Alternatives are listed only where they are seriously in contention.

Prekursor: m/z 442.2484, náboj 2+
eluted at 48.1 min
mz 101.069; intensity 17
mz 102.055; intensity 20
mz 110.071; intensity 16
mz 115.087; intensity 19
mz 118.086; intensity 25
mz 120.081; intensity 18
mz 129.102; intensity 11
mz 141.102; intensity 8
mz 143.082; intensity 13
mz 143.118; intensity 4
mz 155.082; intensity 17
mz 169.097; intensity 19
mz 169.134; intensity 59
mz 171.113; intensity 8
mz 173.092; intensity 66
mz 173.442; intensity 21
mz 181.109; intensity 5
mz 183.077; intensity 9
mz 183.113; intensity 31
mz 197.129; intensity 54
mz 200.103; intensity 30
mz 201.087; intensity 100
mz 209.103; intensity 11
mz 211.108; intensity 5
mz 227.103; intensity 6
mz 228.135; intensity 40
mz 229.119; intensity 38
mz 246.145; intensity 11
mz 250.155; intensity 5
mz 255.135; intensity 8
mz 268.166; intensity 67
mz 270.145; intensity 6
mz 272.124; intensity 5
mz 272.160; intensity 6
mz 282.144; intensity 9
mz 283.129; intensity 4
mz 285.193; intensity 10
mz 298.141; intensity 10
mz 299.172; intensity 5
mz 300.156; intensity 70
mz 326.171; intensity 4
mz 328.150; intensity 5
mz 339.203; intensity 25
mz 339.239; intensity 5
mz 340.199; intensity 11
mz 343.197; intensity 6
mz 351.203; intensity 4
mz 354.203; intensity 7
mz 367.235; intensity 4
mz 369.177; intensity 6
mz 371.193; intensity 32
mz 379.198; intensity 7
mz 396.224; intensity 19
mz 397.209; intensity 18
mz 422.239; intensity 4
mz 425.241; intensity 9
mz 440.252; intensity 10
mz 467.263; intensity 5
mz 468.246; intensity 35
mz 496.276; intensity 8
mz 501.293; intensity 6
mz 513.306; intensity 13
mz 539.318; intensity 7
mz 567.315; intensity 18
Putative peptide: AEVAPVAQV
Assignment confidence: 99%
Modified residues: none; Theoretical neutral mass: 882.4811 Da; Share of listed intensity explained: 57%; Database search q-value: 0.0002; Protein: Condensin-2 complex subunit D3 (NCAPD3, P42695); Location: 1282-1290; Observed mass: 882.482 Da; Residues the ladder does not order: A1-E2
Peaks accounted for: {"102.055": "immonium E", "118.086": "y_1", "173.092": "a_2", "183.077": "b_2-H2O", "201.087": "b_2", "228.135": "y_2-H2O", "229.119": "y_2-NH3", "246.145": "y_2", "268.166": "int(VAP)", "272.160": "a_3", "282.144": "b_3-H2O", "299.172": "y_3-H2O", "300.156": "b_3", "339.203": "int(APVA)", "343.197": "a_4", "367.235": "int(VAPV)", "371.193": "b_4", "396.224": "int(PVAQ)", "397.209": "int(EVAP)", "440.252": "a_5", "468.246": "b_5", "496.276": "y_5-NH3", "513.306": "y_5", "539.318": "a_6", "567.315": "b_6"}

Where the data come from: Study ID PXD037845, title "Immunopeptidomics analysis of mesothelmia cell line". The origin of the sample is Homo sapiens. Enzyme: none (no digestion step). Mass spectrometer: Orbitrap Fusion.